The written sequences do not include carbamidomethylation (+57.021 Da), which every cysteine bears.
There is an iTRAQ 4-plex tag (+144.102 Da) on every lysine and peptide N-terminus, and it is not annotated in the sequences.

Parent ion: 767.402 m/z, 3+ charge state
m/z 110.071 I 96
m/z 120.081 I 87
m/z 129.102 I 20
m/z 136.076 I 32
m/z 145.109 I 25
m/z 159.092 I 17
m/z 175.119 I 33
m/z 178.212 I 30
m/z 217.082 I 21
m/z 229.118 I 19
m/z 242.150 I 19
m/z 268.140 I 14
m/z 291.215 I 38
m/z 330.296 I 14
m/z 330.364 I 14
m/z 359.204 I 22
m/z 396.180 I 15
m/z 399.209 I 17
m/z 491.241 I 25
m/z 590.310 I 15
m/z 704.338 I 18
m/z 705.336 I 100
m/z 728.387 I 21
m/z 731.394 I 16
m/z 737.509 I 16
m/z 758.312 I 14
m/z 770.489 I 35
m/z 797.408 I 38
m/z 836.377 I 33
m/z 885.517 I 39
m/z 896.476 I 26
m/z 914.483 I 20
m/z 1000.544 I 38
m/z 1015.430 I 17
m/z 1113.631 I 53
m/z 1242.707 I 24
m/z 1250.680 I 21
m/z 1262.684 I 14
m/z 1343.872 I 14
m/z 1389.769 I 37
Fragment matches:
y1 +R 175.119
y6 770.489
y7 +D 885.517
y8 +D 1000.544
y9 +L 1113.631
y10 +H 1250.680
b3 +TNM 491.241
b4 +V 590.310
b5 +D 705.336
b6 +M 836.377
y15-18(2+) 896.476
LD internal 229.118
LQ internal 242.150
immonium H 110.071
tag ion 145.109
Best candidate: TNMVDMITHLDDLQLIQR
Probability correct: 99%
Close rivals: n/a
Modified residues: only the fixed ones
Calculated mass: 2299.1786 Da
Explained intensity: 49%
Backbone bonds with an ion: 10 of 17
Neutral mass: 2299.184 Da
Order taken from the database: T1-M3, I7-T8, L13-Q17

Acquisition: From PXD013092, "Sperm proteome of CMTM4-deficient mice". In terms of species, the sample is from Mus musculus. Sample conditions: material: sperm; itraq mix: Cmtm4 knockout and wild type. Enzyme: trypsin. Spectrometer: Q Exactive.